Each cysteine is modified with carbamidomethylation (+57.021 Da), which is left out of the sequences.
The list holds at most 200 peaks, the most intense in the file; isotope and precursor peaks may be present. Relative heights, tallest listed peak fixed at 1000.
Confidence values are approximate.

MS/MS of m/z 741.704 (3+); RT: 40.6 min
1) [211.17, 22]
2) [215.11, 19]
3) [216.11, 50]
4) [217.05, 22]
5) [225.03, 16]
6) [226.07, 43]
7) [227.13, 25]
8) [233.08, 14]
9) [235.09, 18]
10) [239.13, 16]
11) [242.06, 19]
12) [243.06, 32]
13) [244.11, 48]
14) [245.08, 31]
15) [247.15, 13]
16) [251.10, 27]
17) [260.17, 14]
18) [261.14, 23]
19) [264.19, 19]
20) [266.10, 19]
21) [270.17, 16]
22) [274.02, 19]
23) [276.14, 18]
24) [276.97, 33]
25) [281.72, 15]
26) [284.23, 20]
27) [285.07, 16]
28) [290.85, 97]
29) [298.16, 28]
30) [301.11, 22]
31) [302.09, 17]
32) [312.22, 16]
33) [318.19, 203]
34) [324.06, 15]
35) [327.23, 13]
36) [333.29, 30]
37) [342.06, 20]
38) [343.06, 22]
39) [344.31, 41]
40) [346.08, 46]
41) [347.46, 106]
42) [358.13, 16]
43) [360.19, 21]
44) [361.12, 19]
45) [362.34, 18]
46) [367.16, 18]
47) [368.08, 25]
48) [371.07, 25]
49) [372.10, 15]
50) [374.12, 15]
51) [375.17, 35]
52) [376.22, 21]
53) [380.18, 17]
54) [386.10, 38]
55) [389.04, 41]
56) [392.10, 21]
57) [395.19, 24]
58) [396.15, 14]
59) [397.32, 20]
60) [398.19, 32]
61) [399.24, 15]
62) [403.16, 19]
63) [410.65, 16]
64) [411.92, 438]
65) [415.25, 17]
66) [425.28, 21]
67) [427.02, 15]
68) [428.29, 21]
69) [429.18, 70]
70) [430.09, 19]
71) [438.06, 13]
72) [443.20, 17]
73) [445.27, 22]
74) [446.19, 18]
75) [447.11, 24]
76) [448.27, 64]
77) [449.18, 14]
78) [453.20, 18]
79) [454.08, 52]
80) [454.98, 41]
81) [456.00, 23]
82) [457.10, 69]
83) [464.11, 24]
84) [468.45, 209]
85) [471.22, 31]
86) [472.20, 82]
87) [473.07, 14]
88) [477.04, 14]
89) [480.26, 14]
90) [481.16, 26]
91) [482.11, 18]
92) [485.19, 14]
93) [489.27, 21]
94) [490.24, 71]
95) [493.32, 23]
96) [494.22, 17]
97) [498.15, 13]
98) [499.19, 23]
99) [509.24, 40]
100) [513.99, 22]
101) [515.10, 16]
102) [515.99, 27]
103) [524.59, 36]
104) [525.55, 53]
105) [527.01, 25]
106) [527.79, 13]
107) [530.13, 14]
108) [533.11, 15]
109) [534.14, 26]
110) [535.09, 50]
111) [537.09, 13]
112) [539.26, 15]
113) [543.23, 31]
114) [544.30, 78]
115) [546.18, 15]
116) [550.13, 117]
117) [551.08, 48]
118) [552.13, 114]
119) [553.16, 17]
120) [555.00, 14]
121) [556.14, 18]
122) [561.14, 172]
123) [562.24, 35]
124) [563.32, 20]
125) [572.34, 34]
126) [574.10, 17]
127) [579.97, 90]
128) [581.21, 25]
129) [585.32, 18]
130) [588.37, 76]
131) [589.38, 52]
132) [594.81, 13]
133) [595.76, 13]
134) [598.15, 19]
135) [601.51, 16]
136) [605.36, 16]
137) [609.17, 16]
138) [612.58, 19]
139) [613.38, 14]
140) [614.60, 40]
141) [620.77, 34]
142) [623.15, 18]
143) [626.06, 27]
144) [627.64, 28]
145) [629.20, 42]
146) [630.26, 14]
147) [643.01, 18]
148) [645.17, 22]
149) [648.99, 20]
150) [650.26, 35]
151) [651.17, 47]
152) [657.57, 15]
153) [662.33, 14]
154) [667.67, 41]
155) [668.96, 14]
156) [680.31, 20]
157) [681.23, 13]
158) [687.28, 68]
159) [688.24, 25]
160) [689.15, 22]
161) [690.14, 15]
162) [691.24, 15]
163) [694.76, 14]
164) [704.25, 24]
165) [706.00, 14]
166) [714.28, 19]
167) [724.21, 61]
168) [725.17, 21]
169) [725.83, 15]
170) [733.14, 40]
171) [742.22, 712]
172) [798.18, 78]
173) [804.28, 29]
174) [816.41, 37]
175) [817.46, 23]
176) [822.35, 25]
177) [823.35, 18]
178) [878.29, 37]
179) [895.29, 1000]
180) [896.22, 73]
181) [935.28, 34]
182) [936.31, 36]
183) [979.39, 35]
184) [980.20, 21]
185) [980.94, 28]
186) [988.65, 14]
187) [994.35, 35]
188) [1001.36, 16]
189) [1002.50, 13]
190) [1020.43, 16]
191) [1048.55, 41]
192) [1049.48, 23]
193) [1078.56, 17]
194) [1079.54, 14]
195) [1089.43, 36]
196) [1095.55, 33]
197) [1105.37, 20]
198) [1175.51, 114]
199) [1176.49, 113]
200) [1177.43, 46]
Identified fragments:
  550.13 y4+
  687.28 y5+
  979.39 y7+
  1175.51 y9+
  290.85 b5++
  347.46 b6++
  411.92 b7++
  468.45 b8++
  1048.55 b9+
  552.13 a5+
  579.97 b5+ or y9-NH3++
  551.08 y4+ iso1
  688.24 y5+ iso1
  980.20 y7+ iso1
  1049.48 b9+ iso1
Proposed peptide: HGFTHIELLPVYEHPYDR, probability 0.99
Molecular formula: C104H147N27O28; Calculated mass: 2222.0909 Da; Explained intensity: 18%; Backbone bonds with an ion: 8 of 17; Protein match: 1,4-alpha-glucan branching enzyme GlgB (glgB, P39118); Position in protein: 183-200; Order taken from the database: H1-H5, P10-V11, Y12-E13, P15-R18

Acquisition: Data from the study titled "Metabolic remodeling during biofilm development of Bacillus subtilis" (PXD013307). Material from Bacillus subtilis subsp. subtilis NCIB 3610 = ATCC 6051 = DSM 10 was analysed. Sample conditions: strain: NCIB 3610; material: pellicle biofilm cells; time: 32 h. Peptides were generated by digestion with trypsin. Which fragmentation method? HCD. Low-resolution MS/MS; allow 0.5 m/z on fragment masses.